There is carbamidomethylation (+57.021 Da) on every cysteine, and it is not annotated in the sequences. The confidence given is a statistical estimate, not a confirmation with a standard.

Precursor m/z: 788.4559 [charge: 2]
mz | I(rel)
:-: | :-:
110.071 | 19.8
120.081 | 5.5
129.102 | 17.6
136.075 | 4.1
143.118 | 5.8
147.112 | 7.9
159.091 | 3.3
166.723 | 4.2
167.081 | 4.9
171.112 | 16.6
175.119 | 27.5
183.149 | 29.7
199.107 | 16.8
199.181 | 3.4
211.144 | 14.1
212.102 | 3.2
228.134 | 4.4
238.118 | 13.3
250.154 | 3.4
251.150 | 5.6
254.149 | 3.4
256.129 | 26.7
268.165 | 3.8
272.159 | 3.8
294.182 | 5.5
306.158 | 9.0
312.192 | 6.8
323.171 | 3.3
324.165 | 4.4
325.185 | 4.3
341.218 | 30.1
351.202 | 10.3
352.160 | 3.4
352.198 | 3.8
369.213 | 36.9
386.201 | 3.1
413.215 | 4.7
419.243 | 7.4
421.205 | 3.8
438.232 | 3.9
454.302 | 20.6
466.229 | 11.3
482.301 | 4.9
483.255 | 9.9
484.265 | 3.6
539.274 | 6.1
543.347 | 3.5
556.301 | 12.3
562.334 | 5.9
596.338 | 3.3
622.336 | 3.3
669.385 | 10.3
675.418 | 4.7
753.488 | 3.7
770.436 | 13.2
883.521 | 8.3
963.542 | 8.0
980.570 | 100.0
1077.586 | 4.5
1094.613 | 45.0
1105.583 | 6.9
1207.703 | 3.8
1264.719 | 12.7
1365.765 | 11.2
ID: LPTGINPLTLHIMR
How sure: 99%
Matched intensity: 84%; Backbone bonds with an ion: 12 of 13; Organism: Homo sapiens; Measured neutral mass: 1574.897 Da
Assignments: 175.119 (y1 +R) | 306.158 (y2 +M) | 419.243 (y3 +I) | 556.301 (y4 +H) | 669.385 (y5 +L) | 770.436 (y6 +T) | 883.521 (y7 +L) | 980.570 (y8 +P) | 1094.613 (y9 +N) | 1207.703 (y10 +I) | 1264.719 (y11 +G) | 1365.765 (y12 +T) | 211.144 (b2 +LP) | 312.192 (b3 +T) | 369.213 (b4 +G) | 482.301 (b5 +I) | 596.338 (b6 +N) | 539.274 (y4-NH3) | 963.542 (y8-NH3) | 1077.586 (y9-NH3) | 294.182 (b3-H2O) | 351.202 (b4-H2O) | 183.149 (a2) | 341.218 (a4) | 454.302 (a5) | 143.118 (int(GI-CO)) | 171.112 (int(GI)) | 199.107 (int(PT)) | 212.102 (int(NP)) | 228.134 (int(IN)) | 238.118 (int(PTG-H2O)) | 251.150 (int(LH)) | 254.149 (int(TGI-H2O)) | 256.129 (int(PTG)) | 272.159 (int(TGI)) | 325.185 (int(INP)) | 352.198 (int(TLH)) | 386.201 (int(TGIN)) | 483.255 (int(PTGIN)) | 562.334 (int(PLTLH)) | 675.418 (int(PLTLHI)) | 110.071 (Imm-H)

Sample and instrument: Species sampled: Homo sapiens. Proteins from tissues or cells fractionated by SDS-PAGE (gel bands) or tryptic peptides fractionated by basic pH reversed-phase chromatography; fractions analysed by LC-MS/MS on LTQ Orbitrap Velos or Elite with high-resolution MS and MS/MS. The sample: clinical group: histologically normal; time: adult; material: platelets; extract: basic reversed-phase peptide fractionation; method: basic reversed-phase fractionation, LTQ Orbitrap Velos; fraction: 04. Peptides were generated by digestion with trypsin. The peptide ions were fragmented by HCD.